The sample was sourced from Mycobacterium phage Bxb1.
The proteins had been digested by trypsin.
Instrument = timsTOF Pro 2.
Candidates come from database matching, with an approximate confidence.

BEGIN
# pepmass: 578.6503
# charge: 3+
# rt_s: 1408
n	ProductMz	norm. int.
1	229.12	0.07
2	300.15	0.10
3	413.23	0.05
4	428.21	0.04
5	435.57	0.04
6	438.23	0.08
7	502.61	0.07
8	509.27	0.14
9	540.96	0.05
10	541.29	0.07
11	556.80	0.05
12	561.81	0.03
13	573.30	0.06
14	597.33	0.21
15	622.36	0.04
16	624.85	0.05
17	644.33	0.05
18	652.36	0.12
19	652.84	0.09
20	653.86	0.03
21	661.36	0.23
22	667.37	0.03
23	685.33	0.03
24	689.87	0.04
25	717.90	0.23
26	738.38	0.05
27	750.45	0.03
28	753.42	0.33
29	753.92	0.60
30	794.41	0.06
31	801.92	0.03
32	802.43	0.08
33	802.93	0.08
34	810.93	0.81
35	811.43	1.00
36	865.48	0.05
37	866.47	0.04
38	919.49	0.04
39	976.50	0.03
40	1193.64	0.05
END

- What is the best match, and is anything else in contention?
  IDALQAEKDKLAYQK, probability 0.99

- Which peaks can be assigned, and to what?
  b2 (229.12) | b3 (300.15) | b4 (413.23) | y3 (438.23) | y13+++ (502.61) | y4 (509.27) | y14+++ (540.96) | b5 (541.29) | b10++ (556.80) | y9++ (561.81) | y10++ (597.33) | y5 (622.36) | y11-H2O++ (652.36) | y11-NH3++ (652.84) | y11++ (661.36) | y12++ (717.90) | y6 (750.45) | y13++ (753.42) | b14++ (794.41) | y14-H2O++ (801.92) | y14-NH3++ (802.43) | y14-NH3++ M+1 (802.93) | y14++ (810.93) | y14++ M+1 (811.43) | y7 (865.48) | y10 (1193.64)